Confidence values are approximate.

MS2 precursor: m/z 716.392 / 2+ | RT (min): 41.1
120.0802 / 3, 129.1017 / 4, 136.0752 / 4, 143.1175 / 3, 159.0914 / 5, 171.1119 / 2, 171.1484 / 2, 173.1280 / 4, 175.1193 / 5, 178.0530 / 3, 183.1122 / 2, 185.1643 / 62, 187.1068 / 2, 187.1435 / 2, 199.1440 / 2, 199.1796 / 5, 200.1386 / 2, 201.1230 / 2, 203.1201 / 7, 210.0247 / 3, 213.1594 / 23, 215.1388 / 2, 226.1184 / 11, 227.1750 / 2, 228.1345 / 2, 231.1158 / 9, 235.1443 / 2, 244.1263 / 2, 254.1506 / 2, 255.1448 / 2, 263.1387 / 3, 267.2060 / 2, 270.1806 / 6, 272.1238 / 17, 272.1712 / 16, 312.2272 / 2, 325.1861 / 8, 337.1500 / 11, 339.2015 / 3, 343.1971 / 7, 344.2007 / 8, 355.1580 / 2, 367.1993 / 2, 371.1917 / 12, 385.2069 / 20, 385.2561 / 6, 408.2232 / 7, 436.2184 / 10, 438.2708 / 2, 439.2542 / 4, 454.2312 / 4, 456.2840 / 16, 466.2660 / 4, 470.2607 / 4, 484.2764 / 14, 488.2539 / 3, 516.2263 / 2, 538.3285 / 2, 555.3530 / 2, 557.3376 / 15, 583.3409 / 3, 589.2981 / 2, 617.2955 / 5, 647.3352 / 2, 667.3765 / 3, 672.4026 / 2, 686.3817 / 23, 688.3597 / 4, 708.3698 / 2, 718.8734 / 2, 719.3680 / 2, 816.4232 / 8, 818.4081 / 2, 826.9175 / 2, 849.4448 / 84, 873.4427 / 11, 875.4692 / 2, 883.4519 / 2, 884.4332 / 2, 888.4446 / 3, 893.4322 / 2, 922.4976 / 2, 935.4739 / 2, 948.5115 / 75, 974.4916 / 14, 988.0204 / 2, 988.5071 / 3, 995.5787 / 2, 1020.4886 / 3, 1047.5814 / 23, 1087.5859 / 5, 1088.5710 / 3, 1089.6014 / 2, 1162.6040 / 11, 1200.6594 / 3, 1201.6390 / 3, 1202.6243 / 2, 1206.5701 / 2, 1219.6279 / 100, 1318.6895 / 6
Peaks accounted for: 175.1193 is y(1); 272.1712 is y(2); 385.2561 is y(3); 557.3376 is y(5); 686.3817 is y(6); 849.4448 is y(7); 948.5115 is y(8); 1047.5814 is y(9); 1162.6040 is y(10); 1219.6279 is y(11); 1318.6895 is y(12); 213.1594 is b(2); 270.1806 is b(3); 385.2069 is b(4); 484.2764 is b(5); 583.3409 is b(6); 255.1448 is y(2)-NH3; 367.1993 is b(4)-H2O; 466.2660 is b(5)-H2O; 185.1643 is a(2); 456.2840 is a(5); 555.3530 is a(6); 171.1484 is int VV-CO; 199.1440 is int VV; 235.1443 is int VY-CO; 263.1387 is int VY; 272.1238 is int VGD; 371.1917 is int VGDV; 136.0752 is imm. Y
ID: LVGDVVYETALPR
Confidence: 99%
Modified residues: none; Neutral mass: 1430.769 Da

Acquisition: The sample was digested using trypsin. Precursors were fragmented using HCD; instrument: LTQ Orbitrap Elite.